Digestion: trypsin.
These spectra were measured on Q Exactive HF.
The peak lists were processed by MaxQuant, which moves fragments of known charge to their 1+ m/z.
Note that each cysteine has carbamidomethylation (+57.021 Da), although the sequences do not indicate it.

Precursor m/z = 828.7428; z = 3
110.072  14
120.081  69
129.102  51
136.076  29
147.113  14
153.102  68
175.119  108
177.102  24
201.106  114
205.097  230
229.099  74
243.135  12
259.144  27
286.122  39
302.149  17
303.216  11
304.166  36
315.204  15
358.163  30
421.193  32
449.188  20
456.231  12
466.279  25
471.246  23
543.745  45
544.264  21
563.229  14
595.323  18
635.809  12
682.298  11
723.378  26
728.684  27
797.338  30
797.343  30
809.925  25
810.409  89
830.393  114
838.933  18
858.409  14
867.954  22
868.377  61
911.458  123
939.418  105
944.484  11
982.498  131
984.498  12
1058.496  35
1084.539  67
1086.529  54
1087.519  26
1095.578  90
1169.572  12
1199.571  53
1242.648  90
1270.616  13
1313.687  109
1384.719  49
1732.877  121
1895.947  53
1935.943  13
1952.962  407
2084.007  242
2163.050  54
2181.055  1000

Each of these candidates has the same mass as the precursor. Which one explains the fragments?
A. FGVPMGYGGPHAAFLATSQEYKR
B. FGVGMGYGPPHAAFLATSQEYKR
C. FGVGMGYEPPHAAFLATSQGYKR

Chosen: A (FGVPMGYGGPHAAFLATSQEYKR). Per candidate, the matched b and y ions number 21 for A, 18 for B and 7 for C.

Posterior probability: 99%
Peaks accounted for: 110.072 -> H immonium, 120.081 -> F immonium, 136.076 -> Y immonium, 175.119 -> y1, 177.102 -> a2, 201.106 -> int. PM-CO, 205.097 -> b2, 229.099 -> int. PM, 286.122 -> int. PMG, 303.216 -> y2, 304.166 -> b3, 449.188 -> int. PMGY, 456.231 -> y7^2, 466.279 -> y3, 563.229 -> int. PMGYGG, 595.323 -> y4, 723.378 -> y5, 809.925 -> y14^2, 810.409 -> y6, 911.458 -> y7, 982.498 -> y8, 1095.578 -> y9, 1242.648 -> y10, 1313.687 -> y11, 1384.719 -> y12, 1732.877 -> y16, 1895.947 -> y17, 1935.943 -> y18-NH3, 1952.962 -> y18, 2084.007 -> y19, 2163.050 -> y20-H2O, 2181.055 -> y20